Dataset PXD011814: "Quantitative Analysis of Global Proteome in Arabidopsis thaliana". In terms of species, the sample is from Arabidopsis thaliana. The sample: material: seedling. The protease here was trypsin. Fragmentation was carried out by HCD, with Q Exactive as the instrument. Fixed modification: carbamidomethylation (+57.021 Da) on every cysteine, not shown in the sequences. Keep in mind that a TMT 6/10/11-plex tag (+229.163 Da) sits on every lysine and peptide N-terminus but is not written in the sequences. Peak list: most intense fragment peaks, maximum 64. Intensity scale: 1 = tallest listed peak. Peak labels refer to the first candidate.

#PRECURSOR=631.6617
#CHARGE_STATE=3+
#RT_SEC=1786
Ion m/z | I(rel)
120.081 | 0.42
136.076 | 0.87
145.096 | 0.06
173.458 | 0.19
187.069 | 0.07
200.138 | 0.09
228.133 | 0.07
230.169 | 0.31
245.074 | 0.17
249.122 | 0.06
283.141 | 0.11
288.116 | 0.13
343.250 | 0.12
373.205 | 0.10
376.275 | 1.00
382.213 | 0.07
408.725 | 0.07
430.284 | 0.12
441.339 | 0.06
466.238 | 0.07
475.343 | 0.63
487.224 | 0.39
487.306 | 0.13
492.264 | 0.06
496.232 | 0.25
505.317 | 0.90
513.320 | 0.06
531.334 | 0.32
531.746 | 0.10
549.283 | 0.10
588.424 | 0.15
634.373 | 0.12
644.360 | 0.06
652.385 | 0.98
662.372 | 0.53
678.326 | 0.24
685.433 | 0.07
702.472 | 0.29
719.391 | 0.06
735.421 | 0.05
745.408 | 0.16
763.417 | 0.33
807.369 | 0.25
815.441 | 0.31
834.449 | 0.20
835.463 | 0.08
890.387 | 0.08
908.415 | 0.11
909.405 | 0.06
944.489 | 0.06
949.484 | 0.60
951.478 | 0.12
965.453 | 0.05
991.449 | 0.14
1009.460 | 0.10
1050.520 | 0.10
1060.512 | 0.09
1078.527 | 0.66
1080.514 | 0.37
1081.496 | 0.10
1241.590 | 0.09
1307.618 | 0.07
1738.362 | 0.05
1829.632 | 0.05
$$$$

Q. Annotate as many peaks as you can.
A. 120.08 F immonium, 136.08 Y immonium, 187.07 internal-AD, 230.17 cleaved tag, 245.07 internal-DE, 288.12 internal-TAD, 343.25 b1, 376.28 y1, 430.28 b2, 487.31 y2-H2O, 505.32 y2, 513.32 b3-H2O, 531.33 b3, 634.37 y3-H2O, 644.36 b4-H2O, 652.39 y3, 662.37 b4, 735.42 a5, 745.41 b5-H2O, 763.42 b5, 815.44 y4, 834.45 b6, 944.49 y5, 949.48 b7, 1060.51 b8-H2O, 1078.53 b8, 1241.59 b9

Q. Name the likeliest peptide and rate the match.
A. LSTMTADEYFEK
Match probability: 99%
Likely interfering peptide: DFGEETTALNIVK [z=3] - 475.34 y2, 492.26 b2, 549.28 b3, 588.42 y3, 678.33 b4, 702.47 y4, 807.37 b5, 908.42 b6, 1009.46 b7